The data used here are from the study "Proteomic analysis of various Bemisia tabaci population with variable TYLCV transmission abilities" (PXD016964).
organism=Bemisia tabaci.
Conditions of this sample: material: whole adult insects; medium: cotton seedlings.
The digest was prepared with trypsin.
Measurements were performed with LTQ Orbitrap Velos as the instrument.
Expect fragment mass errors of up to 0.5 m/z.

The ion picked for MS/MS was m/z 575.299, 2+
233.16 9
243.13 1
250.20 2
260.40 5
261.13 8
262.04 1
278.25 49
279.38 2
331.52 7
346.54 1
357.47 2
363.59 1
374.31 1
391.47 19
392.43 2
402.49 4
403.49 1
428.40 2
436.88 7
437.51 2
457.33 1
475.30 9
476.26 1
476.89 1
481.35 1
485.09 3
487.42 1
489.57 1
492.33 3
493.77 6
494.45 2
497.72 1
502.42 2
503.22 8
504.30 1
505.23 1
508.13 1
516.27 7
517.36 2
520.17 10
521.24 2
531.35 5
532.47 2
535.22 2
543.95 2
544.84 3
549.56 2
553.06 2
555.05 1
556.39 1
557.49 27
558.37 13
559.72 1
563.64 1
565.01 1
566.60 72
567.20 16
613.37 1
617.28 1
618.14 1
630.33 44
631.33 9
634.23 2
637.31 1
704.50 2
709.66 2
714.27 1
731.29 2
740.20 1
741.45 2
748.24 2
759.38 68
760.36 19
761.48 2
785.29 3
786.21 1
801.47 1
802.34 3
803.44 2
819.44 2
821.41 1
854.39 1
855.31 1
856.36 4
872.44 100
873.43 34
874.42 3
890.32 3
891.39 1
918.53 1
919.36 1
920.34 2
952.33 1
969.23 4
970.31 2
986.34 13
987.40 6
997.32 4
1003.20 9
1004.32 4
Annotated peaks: 516.27 (y5) | 630.33 (y6 +N) | 759.38 (y7 +E) | 872.44 (y8 +L) | 436.88 (y8^2) | 493.77 (y9^2 +N) | 278.25 (b2 +YN) | 391.47 (b3 +L) | 520.17 (b4 +E) | 634.23 (b5 +N) | 890.32 (b8 +NAA) | 261.13 (b2-NH3) | 503.22 (b4-NH3) | 731.29 (b6-NH3) | 802.34 (b7-NH3) | 492.33 (a4) | 986.34 (y9 or b9-NH3) | 566.60 (p-H2O^2) | 567.20 (p-NH3^2) | 392.43 (b3 iso1) | 504.30 (b4-NH3 iso1) | 517.36 (y5 iso1) | 521.24 (b4 iso1) | 631.33 (y6 iso1) | 760.36 (y7 iso1) | 803.44 (b7-NH3 iso1) | 873.43 (y8 iso1) | 891.39 (b8 iso1)
Proposed sequence: YNLENNAALK
Conf.: very strong
Elemental formula: C50H80N14O17; Share of listed intensity explained: 72%; Protein's organism: Bemisia tabaci; Precursor neutral mass: 1148.583 Da; Order not fixed by the main ion series: N6-A8, L9-K10